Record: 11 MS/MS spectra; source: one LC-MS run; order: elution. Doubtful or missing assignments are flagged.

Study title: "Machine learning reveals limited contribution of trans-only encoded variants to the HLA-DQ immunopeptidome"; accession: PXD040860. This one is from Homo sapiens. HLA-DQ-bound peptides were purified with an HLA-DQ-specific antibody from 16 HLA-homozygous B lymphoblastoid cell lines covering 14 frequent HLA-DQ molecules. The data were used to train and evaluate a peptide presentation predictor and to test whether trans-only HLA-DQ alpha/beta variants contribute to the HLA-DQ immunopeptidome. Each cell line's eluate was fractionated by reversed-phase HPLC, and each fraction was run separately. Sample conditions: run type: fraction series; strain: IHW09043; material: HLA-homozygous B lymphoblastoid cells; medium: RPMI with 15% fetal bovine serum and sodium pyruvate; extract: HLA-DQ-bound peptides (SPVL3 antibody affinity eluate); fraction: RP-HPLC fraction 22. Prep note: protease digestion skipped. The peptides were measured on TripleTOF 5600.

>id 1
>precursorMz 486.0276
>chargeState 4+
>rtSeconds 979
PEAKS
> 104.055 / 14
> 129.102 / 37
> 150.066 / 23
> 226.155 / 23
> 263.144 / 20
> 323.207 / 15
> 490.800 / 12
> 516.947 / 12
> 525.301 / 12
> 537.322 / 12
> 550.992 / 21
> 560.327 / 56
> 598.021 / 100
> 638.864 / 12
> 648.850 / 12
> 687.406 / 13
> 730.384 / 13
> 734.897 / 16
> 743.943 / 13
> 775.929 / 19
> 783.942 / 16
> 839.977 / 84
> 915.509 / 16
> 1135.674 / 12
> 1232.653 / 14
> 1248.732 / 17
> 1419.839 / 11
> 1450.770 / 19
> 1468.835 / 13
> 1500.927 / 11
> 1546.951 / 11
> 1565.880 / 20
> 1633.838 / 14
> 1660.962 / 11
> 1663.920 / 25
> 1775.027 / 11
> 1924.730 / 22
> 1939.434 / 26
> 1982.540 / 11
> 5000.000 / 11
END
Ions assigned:
* 104.055 = M immonium
* 226.155 = b2
* 263.144 = y2
* 323.207 = b3
* 560.327 = b15 3+
* 598.021 = b16 3+
* 734.897 = b13 2+
* 839.977 = b15 2+
* 1468.835 = b13
* 1565.880 = b14
* 1660.962 = b15-H2O
* 1775.027 = b16-NH3
Leading candidate: KPPKPVSKM[Oxidation]RMATPLLM
Posterior probability: 45%
Could also be: KPPKPVSKMRM[Oxidation]ATPLLM (prob. 45%)
The doubt is over which residue is modified.

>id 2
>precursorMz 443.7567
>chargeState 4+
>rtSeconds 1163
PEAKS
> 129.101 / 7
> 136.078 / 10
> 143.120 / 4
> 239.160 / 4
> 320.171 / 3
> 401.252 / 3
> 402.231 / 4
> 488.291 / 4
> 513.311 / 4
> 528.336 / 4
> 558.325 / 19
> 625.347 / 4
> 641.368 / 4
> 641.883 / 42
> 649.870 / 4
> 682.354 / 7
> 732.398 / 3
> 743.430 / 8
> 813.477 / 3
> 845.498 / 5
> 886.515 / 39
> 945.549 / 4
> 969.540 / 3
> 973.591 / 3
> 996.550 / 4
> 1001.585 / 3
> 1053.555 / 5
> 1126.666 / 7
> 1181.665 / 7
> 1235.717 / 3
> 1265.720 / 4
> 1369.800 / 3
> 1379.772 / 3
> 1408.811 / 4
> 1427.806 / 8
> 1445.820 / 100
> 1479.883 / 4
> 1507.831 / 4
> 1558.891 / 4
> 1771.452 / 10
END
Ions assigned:
* 129.101 = a2
* 136.078 = Y immonium
* 558.325 = y15 3+
* 641.883 = y11 2+
* 743.430 = y6
* 886.515 = precursor 2+
* 996.550 = y8-NH3
* 1126.666 = y9
* 1265.720 = y11-NH3
* 1445.820 = y12
* 1479.883 = a14
* 1507.831 = b14
* 1558.891 = y13
Leading candidate: VGGIYGVLNRKRGHVF
Posterior probability: 90%

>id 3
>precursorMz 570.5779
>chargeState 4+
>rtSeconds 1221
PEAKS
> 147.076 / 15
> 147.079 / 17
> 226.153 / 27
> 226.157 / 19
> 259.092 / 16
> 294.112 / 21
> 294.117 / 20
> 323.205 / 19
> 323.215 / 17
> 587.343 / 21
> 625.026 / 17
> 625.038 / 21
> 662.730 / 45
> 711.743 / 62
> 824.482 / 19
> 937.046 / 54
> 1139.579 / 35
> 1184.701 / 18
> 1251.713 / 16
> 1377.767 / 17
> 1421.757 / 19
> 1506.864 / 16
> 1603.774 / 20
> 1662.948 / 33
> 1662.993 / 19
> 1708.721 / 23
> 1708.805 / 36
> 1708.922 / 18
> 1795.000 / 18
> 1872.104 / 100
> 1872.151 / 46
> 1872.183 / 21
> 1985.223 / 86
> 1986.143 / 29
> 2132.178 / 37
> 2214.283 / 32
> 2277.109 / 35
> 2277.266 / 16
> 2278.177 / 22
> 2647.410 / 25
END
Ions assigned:
* 147.076 = y1
* 294.112 = y2
* 323.205 = int. PKP
* 587.343 = b16 3+
* 625.038 = b17 3+
* 662.730 = b18 3+
* 711.743 = b19 3+
* 937.046 = b17 2+
* 1662.948 = b15
* 1986.143 = b18
Leading candidate: LPKPPKPVSKMRMATPLLM[Oxidation]Q
Posterior probability: 90%

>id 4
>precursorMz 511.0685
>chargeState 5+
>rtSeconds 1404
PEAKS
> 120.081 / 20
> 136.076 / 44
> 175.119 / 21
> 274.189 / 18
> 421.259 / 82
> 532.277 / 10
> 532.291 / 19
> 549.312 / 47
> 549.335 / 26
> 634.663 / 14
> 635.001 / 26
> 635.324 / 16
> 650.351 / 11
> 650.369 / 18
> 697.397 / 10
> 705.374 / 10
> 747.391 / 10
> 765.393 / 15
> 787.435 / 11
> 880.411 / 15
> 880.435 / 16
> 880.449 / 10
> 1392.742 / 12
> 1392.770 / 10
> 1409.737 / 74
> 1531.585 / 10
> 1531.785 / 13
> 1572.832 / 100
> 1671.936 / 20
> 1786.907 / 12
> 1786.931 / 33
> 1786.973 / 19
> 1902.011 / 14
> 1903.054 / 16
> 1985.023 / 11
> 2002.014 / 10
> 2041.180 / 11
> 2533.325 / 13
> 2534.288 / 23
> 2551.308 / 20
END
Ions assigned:
* 120.081 = F immonium
* 136.076 = Y immonium
* 175.119 = y1
* 274.189 = y2
* 421.259 = y3
* 532.291 = y4-NH3
* 549.312 = y4
* 634.663 = b17 3+
* 635.001 = b17 3+ isotope
* 650.369 = y5
* 747.391 = y6-H2O
* 765.393 = y6
* 880.411 = y7
* 1392.742 = b13-NH3
* 1572.832 = b14
* 1671.936 = b15
* 1786.931 = b16
* 1985.023 = b18-H2O
Leading candidate: RPGRGEPRFISVGYVDDTQFVR
Posterior probability: 90%

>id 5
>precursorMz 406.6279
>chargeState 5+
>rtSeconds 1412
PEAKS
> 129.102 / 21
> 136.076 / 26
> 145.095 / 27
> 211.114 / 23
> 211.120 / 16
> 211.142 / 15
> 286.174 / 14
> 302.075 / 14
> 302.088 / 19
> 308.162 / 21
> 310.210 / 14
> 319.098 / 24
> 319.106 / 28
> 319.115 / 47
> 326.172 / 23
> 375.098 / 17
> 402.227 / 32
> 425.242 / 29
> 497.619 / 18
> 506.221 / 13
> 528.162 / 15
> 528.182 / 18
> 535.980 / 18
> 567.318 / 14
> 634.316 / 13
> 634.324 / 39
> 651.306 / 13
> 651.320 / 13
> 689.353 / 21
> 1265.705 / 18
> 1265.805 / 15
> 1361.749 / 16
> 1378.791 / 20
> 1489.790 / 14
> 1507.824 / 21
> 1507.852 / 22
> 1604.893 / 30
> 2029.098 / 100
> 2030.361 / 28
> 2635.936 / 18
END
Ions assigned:
* 129.102 = y1-H2O
* 136.076 = Y immonium
* 308.162 = b3-H2O
* 326.172 = b3
* 425.242 = b4
* 634.316 = y5
* 1265.705 = y10
* 1361.749 = y11-NH3
* 1378.791 = y11
* 1507.824 = y12
* 1604.893 = y13
Leading candidate: DPLVPEIARIYKTDRDK
Posterior probability: 90%

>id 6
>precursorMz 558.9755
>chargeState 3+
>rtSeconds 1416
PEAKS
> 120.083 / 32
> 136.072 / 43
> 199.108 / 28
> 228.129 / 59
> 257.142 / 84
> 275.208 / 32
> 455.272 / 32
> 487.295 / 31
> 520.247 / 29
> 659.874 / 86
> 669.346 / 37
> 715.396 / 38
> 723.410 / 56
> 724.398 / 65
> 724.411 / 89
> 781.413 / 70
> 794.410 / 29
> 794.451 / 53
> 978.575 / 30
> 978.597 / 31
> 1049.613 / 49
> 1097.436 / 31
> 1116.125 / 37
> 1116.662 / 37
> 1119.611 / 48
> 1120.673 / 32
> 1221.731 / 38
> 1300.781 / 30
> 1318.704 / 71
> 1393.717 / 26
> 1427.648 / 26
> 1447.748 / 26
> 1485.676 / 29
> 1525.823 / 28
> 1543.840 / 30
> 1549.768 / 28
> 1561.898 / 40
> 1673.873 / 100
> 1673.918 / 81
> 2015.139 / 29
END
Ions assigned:
* 275.208 = y2
* 659.874 = y13 2+
* 715.396 = y14-H2O 2+
* 723.410 = y6
* 724.398 = y14 2+
* 781.413 = y15 2+
* 794.451 = y7
* 978.575 = y9
* 1049.613 = y10
* 1543.840 = y15-H2O
Leading candidate: INEPTAAAIAYGLDKK
Posterior probability: 99%

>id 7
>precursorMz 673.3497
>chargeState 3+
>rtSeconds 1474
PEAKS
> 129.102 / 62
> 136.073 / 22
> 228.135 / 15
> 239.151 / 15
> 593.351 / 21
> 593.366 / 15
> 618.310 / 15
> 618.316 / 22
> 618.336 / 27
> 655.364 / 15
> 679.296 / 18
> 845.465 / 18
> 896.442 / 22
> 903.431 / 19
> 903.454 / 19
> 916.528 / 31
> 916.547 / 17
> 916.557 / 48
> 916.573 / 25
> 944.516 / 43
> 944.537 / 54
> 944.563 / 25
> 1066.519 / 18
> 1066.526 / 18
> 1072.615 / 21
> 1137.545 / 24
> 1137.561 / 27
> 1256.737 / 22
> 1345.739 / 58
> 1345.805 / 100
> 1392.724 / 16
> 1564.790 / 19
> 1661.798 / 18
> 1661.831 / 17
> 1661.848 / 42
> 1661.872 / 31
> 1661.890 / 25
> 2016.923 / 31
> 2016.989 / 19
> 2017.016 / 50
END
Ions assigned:
* 136.073 = Y immonium
* 228.135 = b2
* 618.316 = y5
* 903.454 = y8
* 1066.519 = y9
* 1137.561 = y10
* 1392.724 = y13
* 1564.790 = y15
* 1661.848 = y16
Leading candidate: INEPTAAAIAYGLDKREGE
Posterior probability: 90%

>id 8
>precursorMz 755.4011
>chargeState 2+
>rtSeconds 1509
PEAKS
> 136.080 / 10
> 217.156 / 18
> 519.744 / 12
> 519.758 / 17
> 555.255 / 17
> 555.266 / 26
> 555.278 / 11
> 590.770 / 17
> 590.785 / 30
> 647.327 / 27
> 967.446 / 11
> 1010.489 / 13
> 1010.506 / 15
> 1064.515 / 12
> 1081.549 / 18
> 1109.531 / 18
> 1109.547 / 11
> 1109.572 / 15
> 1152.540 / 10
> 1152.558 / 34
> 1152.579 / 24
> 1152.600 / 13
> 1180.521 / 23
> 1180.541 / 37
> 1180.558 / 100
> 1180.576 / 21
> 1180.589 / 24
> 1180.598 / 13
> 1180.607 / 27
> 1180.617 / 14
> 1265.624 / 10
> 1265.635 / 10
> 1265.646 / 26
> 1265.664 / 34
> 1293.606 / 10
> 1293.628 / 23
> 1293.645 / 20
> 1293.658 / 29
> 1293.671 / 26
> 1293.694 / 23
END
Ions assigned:
* 217.156 = y2
* 519.744 = b9 2+
* 555.266 = b10 2+
* 590.785 = b11 2+
* 647.327 = b12 2+
* 1109.531 = b10
* 1180.558 = b11
* 1265.646 = a12
* 1293.645 = b12
Leading candidate: APMYYRGAQAAIVV
Posterior probability: 90%

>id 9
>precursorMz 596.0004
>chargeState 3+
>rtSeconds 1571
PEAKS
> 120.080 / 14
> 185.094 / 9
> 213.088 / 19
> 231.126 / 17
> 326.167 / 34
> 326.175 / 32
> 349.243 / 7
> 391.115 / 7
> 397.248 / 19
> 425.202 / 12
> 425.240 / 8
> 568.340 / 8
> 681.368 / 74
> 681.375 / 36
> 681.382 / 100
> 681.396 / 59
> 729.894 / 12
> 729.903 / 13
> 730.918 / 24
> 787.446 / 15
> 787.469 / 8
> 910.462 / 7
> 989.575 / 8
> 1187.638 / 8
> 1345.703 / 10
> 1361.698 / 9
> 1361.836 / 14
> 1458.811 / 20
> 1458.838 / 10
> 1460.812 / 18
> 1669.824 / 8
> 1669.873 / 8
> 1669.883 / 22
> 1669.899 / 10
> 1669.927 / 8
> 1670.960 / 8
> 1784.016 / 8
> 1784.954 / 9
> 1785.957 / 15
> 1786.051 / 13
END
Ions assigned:
* 185.094 = a2
* 213.088 = b2
* 326.175 = b3
* 397.248 = a4
* 425.240 = b4
* 568.340 = y9 2+
* 681.382 = y11 2+
* 730.918 = y12 2+
* 787.446 = y13 2+
* 1460.812 = y12
* 1670.960 = y14
Leading candidate: DPLVPEIARIYKTDR
Posterior probability: 90%

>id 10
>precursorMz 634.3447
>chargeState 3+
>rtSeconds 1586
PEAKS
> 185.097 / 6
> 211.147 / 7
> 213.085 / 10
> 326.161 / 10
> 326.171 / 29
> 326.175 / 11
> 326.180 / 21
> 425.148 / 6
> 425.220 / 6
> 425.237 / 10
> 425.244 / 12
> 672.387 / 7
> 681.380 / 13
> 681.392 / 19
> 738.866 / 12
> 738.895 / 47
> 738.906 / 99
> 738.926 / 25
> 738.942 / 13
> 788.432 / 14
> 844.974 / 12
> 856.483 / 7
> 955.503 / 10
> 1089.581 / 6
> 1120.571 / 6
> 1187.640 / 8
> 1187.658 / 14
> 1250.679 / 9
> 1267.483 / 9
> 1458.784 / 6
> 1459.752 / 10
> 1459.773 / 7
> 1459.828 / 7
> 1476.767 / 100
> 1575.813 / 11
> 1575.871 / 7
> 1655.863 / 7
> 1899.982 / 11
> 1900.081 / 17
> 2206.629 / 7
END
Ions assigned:
* 213.085 = b2
* 326.171 = b3
* 425.237 = b4
* 738.895 = y12 2+
* 788.432 = y13 2+
* 844.974 = y14 2+
* 1120.571 = y9-NH3
* 1250.679 = y10
* 1458.784 = y12-H2O
* 1459.752 = y12-NH3
* 1476.767 = y12
* 1575.871 = y13
Leading candidate: DPLVPEIARIYKTDRD
Posterior probability: 90%

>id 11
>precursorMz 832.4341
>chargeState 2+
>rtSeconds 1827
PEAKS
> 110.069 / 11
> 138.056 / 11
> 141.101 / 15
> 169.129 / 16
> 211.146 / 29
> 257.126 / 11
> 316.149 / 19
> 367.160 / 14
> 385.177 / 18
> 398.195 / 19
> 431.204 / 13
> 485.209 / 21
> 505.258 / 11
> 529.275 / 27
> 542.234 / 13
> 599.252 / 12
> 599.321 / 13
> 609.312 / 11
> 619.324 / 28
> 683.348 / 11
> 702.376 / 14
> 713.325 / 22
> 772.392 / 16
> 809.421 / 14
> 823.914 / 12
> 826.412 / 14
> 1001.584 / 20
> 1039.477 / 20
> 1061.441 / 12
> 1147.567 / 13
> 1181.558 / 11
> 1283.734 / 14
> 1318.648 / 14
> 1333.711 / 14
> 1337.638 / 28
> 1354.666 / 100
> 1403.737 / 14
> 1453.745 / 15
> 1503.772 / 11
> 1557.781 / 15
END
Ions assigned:
* 110.069 = H immonium
* 211.146 = b2
* 485.209 = y5
* 529.275 = int. PAFNV
* 542.234 = y6
* 599.252 = y7
* 702.376 = b14 2+
* 823.914 = precursor-NH3 2+
* 1039.477 = y11
* 1337.638 = y14-NH3
* 1354.666 = y14
* 1403.737 = b14
* 1453.745 = y15
Leading candidate: LPVPAFNVINGGSHAGN
Posterior probability: 90%